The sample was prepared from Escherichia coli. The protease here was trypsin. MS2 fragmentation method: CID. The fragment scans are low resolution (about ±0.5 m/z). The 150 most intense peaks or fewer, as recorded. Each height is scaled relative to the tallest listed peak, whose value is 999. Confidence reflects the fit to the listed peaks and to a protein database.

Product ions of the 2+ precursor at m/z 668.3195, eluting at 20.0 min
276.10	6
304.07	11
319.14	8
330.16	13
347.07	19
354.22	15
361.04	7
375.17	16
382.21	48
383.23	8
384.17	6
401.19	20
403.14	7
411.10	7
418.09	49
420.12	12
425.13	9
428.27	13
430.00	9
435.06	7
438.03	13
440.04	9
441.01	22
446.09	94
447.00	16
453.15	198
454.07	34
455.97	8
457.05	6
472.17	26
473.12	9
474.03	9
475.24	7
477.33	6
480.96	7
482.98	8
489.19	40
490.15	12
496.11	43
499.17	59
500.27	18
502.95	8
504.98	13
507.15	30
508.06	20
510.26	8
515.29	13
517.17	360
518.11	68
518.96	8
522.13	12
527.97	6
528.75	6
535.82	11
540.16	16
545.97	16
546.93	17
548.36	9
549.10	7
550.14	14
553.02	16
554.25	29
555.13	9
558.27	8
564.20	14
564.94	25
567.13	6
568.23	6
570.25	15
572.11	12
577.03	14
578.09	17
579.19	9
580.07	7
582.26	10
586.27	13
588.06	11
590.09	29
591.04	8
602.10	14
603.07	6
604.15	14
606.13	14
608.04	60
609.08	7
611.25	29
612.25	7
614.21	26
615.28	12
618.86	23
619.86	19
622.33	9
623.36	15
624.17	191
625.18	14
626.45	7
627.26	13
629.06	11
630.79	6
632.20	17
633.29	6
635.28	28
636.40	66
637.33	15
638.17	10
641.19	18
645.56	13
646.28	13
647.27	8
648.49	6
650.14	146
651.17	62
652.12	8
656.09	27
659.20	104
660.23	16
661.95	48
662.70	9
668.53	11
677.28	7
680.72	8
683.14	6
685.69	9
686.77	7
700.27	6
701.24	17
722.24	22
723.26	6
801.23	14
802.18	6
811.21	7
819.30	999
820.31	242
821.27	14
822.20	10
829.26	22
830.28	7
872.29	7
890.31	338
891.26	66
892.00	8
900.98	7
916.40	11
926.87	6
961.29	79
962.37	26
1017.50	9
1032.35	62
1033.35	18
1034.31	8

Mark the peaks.
y5 507.15, y7 +GA 635.28, y8 +S 722.24, y9 +P 819.30, y10 +A 890.31, y11 +A 961.29, y12 +A 1032.35, y14++ +GM[+15.9949] 618.86, b5 446.09, b6 +A 517.17, b7 +P 614.21, b10 +SGA 829.26, b6-H2O 499.17, a5 418.09, parent-H2O++ 659.20, b5 isotope 447.00, b6-H2O isotope 500.27, b6 isotope 518.11, b7 isotope 615.28, y8 isotope 723.26, y9 isotope 820.31, b10 isotope 830.28, y10 isotope 891.26, y11 isotope 962.37, y12 isotope 1033.35

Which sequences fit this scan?
* VGM[+15.9949]AAAPSGASTGSR (very high, 99%)

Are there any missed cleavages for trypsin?
There are none.